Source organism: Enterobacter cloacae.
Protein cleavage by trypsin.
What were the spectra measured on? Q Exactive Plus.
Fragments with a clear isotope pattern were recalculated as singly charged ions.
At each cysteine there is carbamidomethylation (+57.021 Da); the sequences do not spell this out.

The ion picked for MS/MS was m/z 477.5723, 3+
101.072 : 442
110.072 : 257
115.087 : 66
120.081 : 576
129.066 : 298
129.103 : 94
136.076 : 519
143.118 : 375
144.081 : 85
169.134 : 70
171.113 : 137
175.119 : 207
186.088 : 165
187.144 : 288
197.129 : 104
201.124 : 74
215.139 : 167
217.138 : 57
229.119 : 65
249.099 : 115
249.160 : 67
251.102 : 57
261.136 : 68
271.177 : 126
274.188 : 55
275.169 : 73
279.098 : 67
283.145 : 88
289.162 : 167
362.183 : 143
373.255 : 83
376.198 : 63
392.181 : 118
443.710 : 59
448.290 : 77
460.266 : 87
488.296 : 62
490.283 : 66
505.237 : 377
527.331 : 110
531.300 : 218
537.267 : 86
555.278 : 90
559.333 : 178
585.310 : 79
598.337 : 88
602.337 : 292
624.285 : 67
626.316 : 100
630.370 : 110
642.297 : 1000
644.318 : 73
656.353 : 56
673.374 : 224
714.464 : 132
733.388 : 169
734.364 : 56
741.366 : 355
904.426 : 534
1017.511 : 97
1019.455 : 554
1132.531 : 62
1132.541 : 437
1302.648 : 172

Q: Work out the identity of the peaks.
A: 101.07 -> a2, 110.07 -> imm. H, 129.07 -> b2, 136.08 -> imm. Y, 143.12 -> internal GL-CO, 171.11 -> internal GL, 175.12 -> y1, 186.09 -> b3, 201.12 -> internal LD-CO, 229.12 -> internal LD, 251.10 -> internal DY-CO, 279.10 -> internal DY, 289.16 -> y2, 362.18 -> y6-H2O++, 392.18 -> internal LDY, 443.71 -> y7-H2O++, 505.24 -> y4, 624.29 -> y5-H2O, 642.30 -> y5, 741.37 -> y6, 904.43 -> y7, 1019.46 -> y8, 1132.54 -> y9, 1302.65 -> y11

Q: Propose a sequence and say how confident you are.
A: GAGLLDYVHSENR 99%

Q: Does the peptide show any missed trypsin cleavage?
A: Count: 0.